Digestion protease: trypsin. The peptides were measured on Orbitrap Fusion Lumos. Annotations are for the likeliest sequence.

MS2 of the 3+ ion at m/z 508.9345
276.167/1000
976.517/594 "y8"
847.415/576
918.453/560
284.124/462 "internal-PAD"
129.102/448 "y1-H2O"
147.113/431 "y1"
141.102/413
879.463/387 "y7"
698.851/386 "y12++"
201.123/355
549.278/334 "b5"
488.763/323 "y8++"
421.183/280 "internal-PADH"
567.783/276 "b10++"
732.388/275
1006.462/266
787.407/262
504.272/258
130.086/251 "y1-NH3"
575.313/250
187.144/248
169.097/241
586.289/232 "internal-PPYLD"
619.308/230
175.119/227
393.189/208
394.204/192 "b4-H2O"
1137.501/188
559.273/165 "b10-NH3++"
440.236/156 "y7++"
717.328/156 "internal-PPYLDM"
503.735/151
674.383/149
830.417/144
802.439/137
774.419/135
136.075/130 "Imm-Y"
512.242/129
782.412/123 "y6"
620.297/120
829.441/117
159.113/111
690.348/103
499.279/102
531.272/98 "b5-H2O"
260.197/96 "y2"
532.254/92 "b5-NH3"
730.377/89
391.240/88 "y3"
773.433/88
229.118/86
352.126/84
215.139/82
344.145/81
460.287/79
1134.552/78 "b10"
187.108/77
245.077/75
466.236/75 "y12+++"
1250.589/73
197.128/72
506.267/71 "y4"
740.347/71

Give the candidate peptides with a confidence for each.
KPADHPPYLDMIK, 0.99